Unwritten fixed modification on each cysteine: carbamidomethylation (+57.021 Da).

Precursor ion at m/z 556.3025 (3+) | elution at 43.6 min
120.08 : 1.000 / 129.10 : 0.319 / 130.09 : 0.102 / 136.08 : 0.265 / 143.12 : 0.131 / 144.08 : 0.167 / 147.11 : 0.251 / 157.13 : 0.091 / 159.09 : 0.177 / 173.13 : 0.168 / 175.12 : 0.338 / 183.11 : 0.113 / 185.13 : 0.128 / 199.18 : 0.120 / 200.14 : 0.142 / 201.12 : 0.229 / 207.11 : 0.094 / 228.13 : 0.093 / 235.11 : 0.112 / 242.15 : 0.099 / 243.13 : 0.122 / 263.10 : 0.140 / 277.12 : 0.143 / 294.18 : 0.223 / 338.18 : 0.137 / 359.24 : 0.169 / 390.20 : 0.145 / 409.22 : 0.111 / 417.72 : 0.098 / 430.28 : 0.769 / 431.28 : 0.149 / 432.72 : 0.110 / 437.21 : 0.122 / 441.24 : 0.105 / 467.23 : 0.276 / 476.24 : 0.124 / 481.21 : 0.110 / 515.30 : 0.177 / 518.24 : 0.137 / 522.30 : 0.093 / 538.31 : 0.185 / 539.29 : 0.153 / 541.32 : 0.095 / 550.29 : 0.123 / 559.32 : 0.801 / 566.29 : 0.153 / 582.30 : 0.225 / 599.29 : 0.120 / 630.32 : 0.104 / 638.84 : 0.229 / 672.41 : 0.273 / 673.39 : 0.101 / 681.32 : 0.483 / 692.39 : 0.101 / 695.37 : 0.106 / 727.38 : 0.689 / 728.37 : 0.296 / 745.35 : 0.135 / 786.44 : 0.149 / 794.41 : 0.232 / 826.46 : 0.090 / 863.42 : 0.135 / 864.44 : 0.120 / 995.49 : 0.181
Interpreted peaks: a(2) at 173.13, y(1) at 175.12, b(2)-H2O at 183.11, b(2) at 201.12, b(3) at 338.18, y(3) at 359.24, y(4) at 430.28, b(4) at 467.23, int HEVD at 481.21, y(5)-H2O at 541.32, prec-H2O+++ at 550.29, y(5) at 559.32, b(5) at 566.29, y(6) at 672.41, b(6) at 681.32, y(7) at 786.44, b(7) at 794.41, b(8)-H2O at 863.42, b(9) at 995.49
Putative IDs: {"SIHEVDISNLEAALR": 0.99}
PTMs: none
Monoisotopic mass: 1665.8686 Da
Error: +10.2 ppm
Share of listed intensity explained: 38%
Bond coverage: 12 of 14
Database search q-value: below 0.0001
Protein match: Pleckstrin homology domain-containing family A member 6 (PLEKHA6, Q9Y2H5)
Organism: Homo sapiens
Measured neutral mass: 1665.886 Da

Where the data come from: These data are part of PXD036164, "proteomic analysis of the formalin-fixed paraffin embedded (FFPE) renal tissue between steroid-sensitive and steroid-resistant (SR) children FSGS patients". Taxon: Homo sapiens. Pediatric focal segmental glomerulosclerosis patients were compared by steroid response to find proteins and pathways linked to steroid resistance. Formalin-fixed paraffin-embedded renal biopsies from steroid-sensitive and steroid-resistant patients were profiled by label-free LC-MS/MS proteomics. Sample details: material: kidney biopsy, formalin-fixed paraffin-embedded; clinical group: focal segmental glomerulosclerosis (children). Digestion enzyme: trypsin. The peptide ions were fragmented by HCD; the mass spectrometer was Q Exactive HF.